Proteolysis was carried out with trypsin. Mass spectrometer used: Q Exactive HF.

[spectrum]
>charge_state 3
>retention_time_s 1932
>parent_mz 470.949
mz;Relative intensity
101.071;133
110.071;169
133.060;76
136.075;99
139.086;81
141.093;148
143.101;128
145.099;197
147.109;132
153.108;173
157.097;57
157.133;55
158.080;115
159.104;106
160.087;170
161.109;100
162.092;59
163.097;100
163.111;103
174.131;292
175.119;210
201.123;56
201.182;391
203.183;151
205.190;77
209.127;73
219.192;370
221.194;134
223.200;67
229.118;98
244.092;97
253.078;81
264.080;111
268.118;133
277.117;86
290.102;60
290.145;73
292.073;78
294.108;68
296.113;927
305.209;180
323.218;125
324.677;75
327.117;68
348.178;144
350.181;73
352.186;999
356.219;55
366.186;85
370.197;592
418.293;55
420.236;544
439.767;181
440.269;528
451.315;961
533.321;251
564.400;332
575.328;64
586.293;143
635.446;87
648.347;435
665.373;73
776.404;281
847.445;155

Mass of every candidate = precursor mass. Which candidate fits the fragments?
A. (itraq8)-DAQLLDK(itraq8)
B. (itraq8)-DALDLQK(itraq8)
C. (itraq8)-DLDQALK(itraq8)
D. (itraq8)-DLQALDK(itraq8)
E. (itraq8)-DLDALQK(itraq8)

Choose C, (itraq8)-DLDQALK(itraq8).

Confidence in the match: very strong, 98%
Ions assigned: 451.32 [y1], 564.40 [y2], 635.45 [y3], 439.77 [y5^2], 420.24 [b1], 533.32 [b2], 648.35 [b3], 776.40 [b4], 847.45 [b5], 101.07 [imm Q], 305.21 [whole tag]